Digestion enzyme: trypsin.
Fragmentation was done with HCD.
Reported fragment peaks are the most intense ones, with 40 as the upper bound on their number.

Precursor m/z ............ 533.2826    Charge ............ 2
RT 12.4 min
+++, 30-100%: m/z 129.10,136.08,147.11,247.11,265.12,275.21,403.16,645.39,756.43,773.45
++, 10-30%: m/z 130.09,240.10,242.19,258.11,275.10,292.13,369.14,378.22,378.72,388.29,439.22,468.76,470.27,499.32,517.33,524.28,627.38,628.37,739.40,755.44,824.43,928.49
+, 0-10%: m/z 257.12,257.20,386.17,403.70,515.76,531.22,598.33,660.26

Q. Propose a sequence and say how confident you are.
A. EYQQELKK
Posterior probability: 0.99
Alternative assignments: none

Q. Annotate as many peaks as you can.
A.
* 147.11 = y1
* 275.21 = y2
* 388.29 = y3
* 517.33 = y4
* 645.39 = y5
* 773.45 = y6
* 468.76 = y7++
* 129.10 = y1-H2O
* 130.09 = y1-NH3
* 257.20 = y2-H2O
* 499.32 = y4-H2O
* 627.38 = y5-H2O
* 628.37 = y5-NH3
* 755.44 = y6-H2O
* 756.43 = y6-NH3
* 378.22 = y6-H2O++
* 378.72 = y6-NH3++
* 275.10 = b2-H2O
* 403.16 = b3-H2O
* 531.22 = b4-H2O
* 660.26 = b5-H2O
* 265.12 = a2
* 524.28 = p-H2O++
* 240.10 = int(QE-H2O)
* 242.19 = int(LK)
* 257.12 = int(QQ)
* 258.11 = int(QE)
* 292.13 = int(YQ)
* 386.17 = int(QQE)
* 136.08 = imm Y

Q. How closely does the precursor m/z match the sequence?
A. +0.4 ppm, based on a calculated m/z of 533.2824.

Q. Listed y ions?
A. y1, y2, y3, y4, y5, y6 and y7.

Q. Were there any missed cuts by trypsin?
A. 1 altogether: after K7.

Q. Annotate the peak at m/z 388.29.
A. m/z 388.29 = y3; the last 3 residues (LKK), charge 1+.